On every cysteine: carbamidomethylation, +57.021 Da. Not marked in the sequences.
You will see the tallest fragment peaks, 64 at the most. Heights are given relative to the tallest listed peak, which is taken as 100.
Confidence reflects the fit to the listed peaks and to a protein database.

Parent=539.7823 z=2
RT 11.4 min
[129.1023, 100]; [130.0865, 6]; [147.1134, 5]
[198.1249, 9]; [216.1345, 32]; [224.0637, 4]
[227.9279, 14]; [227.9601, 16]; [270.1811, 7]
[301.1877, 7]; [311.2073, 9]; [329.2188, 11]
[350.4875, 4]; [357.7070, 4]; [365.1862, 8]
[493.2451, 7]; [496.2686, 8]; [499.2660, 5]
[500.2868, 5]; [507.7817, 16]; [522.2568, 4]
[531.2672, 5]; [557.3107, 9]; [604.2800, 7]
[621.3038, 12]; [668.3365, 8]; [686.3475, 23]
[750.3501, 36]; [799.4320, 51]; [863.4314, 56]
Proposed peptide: SKLEQQM[+15.9949]AK 0.99
Calculated monoisotopic mass: 1077.5488 Da | Matched intensity: 84% | Backbone bonds with an ion: 7 of 8 | Observed mass: 1077.550 Da | Specificity: one end was not made by the enzyme
Peak identities:
| m/z | ion |
|---|---|
| 129.1023 | y1-H2O |
| 130.0865 | y1-NH3 |
| 147.1134 | y1 |
| 198.1249 | b2-H2O |
| 216.1345 | b2 |
| 301.1877 | y3-CH4SO |
| 311.2073 | b3-H2O |
| 329.2188 | b3 |
| 365.1862 | y3 |
| 493.2451 | y4 |
| 496.2686 | y8++ |
| 507.7817 | prec-CH4SO++ |
| 531.2672 | prec-NH3++ |
| 604.2800 | y5-NH3 |
| 621.3038 | y5 |
| 686.3475 | y6-CH4SO |
| 750.3501 | y6 |
| 799.4320 | y7-CH4SO |
| 863.4314 | y7 |

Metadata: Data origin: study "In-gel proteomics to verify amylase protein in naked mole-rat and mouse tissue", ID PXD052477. Organisms in this study: Mus musculus and Heterocephalus glaber. Digestion protease: trypsin. MS/MS on Orbitrap Exploris 480, fragmentation by HCD.